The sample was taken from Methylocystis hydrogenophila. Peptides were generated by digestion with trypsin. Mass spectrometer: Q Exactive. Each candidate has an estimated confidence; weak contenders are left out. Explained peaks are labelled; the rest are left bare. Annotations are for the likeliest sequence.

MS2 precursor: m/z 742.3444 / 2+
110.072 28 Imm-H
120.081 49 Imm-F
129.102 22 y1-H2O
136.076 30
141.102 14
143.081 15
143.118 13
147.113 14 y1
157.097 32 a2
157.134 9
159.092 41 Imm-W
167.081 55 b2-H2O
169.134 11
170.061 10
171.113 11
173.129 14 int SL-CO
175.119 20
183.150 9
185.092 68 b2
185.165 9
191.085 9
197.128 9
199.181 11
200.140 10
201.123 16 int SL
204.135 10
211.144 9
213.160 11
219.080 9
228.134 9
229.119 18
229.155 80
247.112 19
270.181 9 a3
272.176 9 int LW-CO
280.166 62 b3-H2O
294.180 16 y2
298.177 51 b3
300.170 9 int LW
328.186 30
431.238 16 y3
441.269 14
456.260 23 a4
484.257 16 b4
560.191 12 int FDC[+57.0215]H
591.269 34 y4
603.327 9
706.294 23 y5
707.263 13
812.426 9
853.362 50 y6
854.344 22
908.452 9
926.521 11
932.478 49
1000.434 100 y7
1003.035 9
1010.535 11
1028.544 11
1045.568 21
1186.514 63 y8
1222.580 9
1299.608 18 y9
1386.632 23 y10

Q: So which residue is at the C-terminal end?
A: K, that is, lysine.

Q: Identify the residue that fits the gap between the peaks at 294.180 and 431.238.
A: With a residue mass of 137.059, histidine (H) matches the gap of 137.058.

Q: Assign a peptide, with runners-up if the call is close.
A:
1) PSLWFFDC[+57.0215]HFK - 99%

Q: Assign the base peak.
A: For m/z 1000.434, the assignment is y7: the last 7 residues (FFDCHFK), charge 1+.

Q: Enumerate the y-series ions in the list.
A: y1, y2, y3, y4, y5, y6, y7, y8, y9 and y10.

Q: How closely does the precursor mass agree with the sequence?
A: Calculated m/z 742.3450 implies an error of -0.8 ppm.